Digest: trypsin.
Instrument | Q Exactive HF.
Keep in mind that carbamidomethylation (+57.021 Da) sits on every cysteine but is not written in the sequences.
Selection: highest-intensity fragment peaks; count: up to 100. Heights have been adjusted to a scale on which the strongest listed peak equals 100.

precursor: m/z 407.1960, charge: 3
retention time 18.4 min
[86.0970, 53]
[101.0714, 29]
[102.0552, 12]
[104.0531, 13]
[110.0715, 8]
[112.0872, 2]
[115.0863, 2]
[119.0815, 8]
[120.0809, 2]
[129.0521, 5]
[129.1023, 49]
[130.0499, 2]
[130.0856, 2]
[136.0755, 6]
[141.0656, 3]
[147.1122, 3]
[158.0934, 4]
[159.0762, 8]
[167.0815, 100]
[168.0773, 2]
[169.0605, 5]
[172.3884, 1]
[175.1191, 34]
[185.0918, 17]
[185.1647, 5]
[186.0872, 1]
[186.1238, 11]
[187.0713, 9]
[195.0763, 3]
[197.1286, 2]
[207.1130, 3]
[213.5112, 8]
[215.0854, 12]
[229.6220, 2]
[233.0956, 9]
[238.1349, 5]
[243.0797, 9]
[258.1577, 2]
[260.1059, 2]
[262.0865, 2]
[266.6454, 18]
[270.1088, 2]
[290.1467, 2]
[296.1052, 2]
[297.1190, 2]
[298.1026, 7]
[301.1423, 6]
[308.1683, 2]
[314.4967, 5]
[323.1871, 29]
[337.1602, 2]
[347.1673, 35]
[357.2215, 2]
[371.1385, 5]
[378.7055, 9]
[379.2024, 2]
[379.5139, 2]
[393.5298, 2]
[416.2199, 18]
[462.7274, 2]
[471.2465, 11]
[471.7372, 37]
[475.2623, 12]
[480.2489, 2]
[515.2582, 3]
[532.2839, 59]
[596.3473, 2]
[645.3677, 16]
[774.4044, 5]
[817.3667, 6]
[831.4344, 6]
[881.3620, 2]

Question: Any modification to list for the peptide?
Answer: None to report.

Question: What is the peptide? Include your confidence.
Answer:
* EMQGELGKGDR - 0.99

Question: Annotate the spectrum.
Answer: {"86.0970": "L/I immonium", "101.0714": "Q immonium", "102.0552": "a1", "104.0531": "M immonium", "112.0872": "R-NH3 immonium", "158.0934": "y1-NH3", "159.0762": "GE-CO internal", "169.0605": "GE-H2O internal", "175.1191": "y1", "186.0872": "QG internal", "186.1238": "GK internal", "187.0713": "GE internal", "229.6220": "y4-NH3^2+", "233.0956": "a2", "238.1349": "y4^2+", "243.0797": "b2-H2O", "260.1059": "MQ internal", "266.6454": "y5^2+", "290.1467": "y2", "323.1871": "y6^2+", "347.1673": "y3", "371.1385": "b3-H2O", "378.7055": "y7-H2O^2+", "416.2199": "y8^2+", "471.2465": "y9-H2O^2+", "471.7372": "y9-NH3^2+", "475.2623": "y4", "480.2489": "y9^2+", "515.2582": "y5-NH3", "532.2839": "y5", "645.3677": "y6", "774.4044": "y7", "831.4344": "y8"}

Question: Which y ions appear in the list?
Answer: y1, y2, y3, y4, y5, y6, y7, y8 and y9.

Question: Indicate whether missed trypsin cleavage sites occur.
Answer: Cleavage was missed after K8, for a total of 1.